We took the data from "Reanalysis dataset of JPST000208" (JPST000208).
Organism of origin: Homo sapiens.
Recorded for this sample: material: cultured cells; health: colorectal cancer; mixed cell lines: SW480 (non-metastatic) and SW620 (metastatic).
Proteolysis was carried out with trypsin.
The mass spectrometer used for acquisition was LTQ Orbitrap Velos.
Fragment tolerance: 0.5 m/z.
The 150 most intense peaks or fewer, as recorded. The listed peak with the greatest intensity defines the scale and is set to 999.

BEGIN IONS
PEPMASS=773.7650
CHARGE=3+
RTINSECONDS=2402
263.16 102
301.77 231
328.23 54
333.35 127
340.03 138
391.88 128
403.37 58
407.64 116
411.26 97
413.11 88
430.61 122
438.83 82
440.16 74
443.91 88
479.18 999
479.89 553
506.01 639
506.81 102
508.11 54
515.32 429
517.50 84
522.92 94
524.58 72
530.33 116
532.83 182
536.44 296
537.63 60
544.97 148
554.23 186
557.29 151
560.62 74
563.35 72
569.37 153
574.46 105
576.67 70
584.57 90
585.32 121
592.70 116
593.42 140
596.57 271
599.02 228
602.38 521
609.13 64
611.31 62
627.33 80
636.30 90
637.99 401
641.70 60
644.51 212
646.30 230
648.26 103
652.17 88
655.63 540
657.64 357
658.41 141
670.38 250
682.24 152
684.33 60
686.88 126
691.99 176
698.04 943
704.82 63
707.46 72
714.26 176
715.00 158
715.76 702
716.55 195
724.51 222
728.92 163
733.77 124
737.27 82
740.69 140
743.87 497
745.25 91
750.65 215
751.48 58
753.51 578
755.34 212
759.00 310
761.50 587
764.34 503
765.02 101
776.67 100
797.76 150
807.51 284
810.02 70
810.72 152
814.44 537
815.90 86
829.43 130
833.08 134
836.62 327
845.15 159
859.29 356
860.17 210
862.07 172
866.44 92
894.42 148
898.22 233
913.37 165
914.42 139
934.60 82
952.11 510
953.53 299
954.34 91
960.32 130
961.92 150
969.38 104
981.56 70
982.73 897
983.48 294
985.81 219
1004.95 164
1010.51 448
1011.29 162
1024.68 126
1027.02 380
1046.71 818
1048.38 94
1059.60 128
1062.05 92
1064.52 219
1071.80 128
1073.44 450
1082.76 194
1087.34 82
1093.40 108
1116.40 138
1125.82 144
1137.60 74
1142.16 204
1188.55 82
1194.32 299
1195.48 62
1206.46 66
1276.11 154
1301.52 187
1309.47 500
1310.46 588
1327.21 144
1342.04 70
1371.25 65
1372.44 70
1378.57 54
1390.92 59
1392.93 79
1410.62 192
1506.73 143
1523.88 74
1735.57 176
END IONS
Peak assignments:
515.32 y4
602.38 y5
301.77 y5 2+
814.44 y7
913.37 y8
1010.51 y9
506.01 y9 2+
1125.82 y10
563.35 y10 2+
670.38 y12 2+
743.87 y13 2+
836.62 y15 2+
982.73 y17 2+
1046.71 y18 2+
698.04 y18 3+
648.26 b5
1093.40 b9
753.51 b13 2+
859.29 b15 2+
1073.44 b19 2+
585.32 y5-NH3
328.23 a3
655.63 b11 2+ or y17 3+
715.76 b19 3+ or y6
ID: VKKYEQGFITDPVVLSPKDR
Confidence: 0.99
Molecular formula: C106H171N27O31
Cleavages seen: 13 of 19
Protein match: Inosine-5'-monophosphate dehydrogenase 2 (IMPDH2, P12268)
Taxon: Homo sapiens